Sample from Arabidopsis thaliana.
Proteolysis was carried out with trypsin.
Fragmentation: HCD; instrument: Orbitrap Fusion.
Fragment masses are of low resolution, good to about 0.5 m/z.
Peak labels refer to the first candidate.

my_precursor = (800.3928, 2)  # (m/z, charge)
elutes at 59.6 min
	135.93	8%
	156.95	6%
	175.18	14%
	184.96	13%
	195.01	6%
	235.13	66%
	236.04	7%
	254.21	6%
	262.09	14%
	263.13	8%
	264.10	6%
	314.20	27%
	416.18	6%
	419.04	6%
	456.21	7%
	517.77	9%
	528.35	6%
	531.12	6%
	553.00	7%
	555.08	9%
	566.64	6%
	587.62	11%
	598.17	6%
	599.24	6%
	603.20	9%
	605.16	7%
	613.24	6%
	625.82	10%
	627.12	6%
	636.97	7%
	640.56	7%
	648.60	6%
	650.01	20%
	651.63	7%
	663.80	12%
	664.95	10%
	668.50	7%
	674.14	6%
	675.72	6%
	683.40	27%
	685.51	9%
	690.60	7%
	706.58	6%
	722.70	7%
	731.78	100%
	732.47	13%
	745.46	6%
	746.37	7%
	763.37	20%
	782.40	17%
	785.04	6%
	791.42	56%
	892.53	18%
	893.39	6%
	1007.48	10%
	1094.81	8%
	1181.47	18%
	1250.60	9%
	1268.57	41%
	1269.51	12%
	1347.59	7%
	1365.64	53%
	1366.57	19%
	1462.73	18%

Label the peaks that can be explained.
731.78 is y(13)++ | 235.13 is b(2) | 791.42 is p-H2O++ | 1365.64 is y(12) | 1268.57 is y(11) | 683.40 is y(12)++ | 314.20 is b(3)-H2O | 763.37 is y(6) | 1366.57 is y(12) isotope | 1462.73 is y(13) | 892.53 is y(7) | 1181.47 is y(10) | 175.18 is y(1) | 1269.51 is y(11) isotope | 625.82 is y(11)-H2O++ | 1007.48 is y(8) | 1250.60 is y(11)-H2O | 746.37 is y(6)-NH3 | 1347.59 is y(12)-H2O | 745.46 is y(6)-H2O | 893.39 is y(7) isotope

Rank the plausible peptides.
- HPPSSSDEISQFLR: 0.99

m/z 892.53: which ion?
m/z 892.53 = y(7); the last 7 residues (EISQFLR), charge 1+.

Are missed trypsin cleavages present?
No.